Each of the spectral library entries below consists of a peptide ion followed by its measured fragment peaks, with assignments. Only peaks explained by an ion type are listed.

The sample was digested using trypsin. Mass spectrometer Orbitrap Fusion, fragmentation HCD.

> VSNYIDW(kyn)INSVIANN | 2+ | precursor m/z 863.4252
133.061 391 y1
136.076 120 imm Y
157.134 115 internal-IA-CO
185.128 140 internal-IA
186.087 597 internal-AN
187.108 102 b2
202.082 187 internal-SN
229.093 167 y2-H2O
230.077 591 y2-NH3
247.104 999 y2
250.118 129 internal-NY-CO
278.113 79 internal-NY
283.140 240 b3-H2O
299.171 146 internal-IAN
300.130 144 y3-H2O
300.192 74 internal-SVI
301.114 338 y3-NH3
301.150 541 b3
306.108 112 internal-DW(kyn)
318.141 560 y3
365.145 267 internal-SNY
391.198 118 internal-NYI
414.198 148 y4-NH3
414.235 254 internal-INSV
419.193 224 internal-IDW(kyn)
431.225 350 y4
436.218 435 a4
464.213 445 b4
478.229 157 internal-SNYI
513.270 70 y5-NH3
532.278 186 internal-IDW(kyn)I
549.304 122 a5
559.286 100 b5-H2O
577.297 248 b5
692.326 140 b6
882.396 228 b7
978.463 87 b8-NH3
995.485 166 b8
1109.528 84 b9
1179.540 70 b10-NH3
1295.629 76 b11
P(correct): 0.90